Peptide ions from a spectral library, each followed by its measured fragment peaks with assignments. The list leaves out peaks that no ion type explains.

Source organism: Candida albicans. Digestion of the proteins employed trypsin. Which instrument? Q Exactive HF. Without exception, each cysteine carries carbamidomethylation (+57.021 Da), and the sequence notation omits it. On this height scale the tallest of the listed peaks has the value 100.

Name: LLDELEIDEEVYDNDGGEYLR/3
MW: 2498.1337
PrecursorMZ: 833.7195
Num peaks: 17
136.076 68 immonium Y
199.180 23 a2
358.159 25 int LDE
374.118 21 int DEE
451.265 26 y3
471.244 28 b4
487.202 32 int DELE
637.329 22 y5
694.350 100 y6
713.371 48 b6
809.376 49 y7
826.453 33 b7
923.416 65 y8
1021.420 28 y9-17
1038.445 92 y9
1199.565 37 b10
1201.508 90 y10
How sure: 99%

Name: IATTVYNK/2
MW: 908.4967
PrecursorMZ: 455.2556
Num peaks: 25
129.102 21 y1-18
130.086 6 y1-17
136.076 10 immonium Y
147.113 11 y1
157.134 63 a2
175.108 5 int TT-28
185.092 8 int TT-18
185.128 47 b2
201.123 5 int TV
203.103 5 int TT
244.129 7 y2-17
261.156 36 y2
278.113 6 int YN
284.160 19 int TTV-18
302.171 7 int TTV
354.189 5 y6-18(2+)
389.708 21 y7-18(2+)
407.192 7 y3-17
424.219 54 y3
446.250 9 precursor-18(2+)
523.287 29 y4
624.335 30 y5
725.382 100 y6
778.409 30 y7-18
796.419 71 y7
How sure: 99%

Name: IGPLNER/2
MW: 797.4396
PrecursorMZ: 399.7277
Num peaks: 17
127.087 5 int GP-28
143.118 5 a2
155.082 5 int GP
171.113 9 b2
175.119 10 y1
183.149 11 int PL-28
211.145 4 int PL
268.166 3 b3
304.161 3 y2
314.674 75 y5(2+)
343.185 13 y6(2+)
418.205 34 y3
531.289 45 y4
628.342 42 y5
667.353 2 y6-18
668.336 5 y6-17
685.363 100 y6
How sure: 99%

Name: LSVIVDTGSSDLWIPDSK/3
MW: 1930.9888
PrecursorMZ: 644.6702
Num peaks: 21
129.102 14 y1-18
159.091 29 immonium W
173.128 6 a2
185.165 9 int VI-28
201.123 10 b2
213.160 7 int VI
234.144 33 y2
272.175 9 int LW-28
282.181 24 b3-18
300.118 7 int PDS
300.170 8 int LW
300.191 12 b3
385.280 7 a4
413.275 8 b4
428.212 7 y4-18
446.223 100 y4
512.344 5 b5
559.308 34 y5
745.386 29 y6
858.470 5 y7
1074.527 9 b11
How sure: 99%

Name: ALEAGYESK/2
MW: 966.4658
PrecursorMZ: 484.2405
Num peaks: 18
129.102 26 y1-18
136.076 41 immonium Y
147.113 10 y1
157.133 100 a2
185.128 42 b2
215.138 6 int LE-28
216.134 4 y2-18
234.145 30 y2
243.134 9 int LE
314.170 6 b3
345.176 13 y3-18
363.187 14 y3
421.171 4 int EAGY
526.250 11 y4
583.271 38 y5
654.309 53 y6
765.340 24 y7-18
783.351 97 y7
How sure: 99%

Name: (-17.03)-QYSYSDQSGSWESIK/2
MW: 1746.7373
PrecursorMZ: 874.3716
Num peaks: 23
129.102 72 y1-18
130.086 10 y1-17
136.076 100 immonium Y
147.113 24 y1
260.197 10 y2
347.229 33 y3
362.134 21 b3
476.270 21 y4
497.203 13 a4
507.187 18 b4-18
525.198 14 b4
612.230 16 b5
662.351 17 y5
749.384 11 y6
806.404 47 y7
893.436 51 y8
942.348 8 b8
1004.469 18 y9-17
1021.496 18 y9
1136.521 36 y10
1205.546 9 y11-18
1206.540 11 y11-18 13C
1223.554 60 y11
How sure: 90%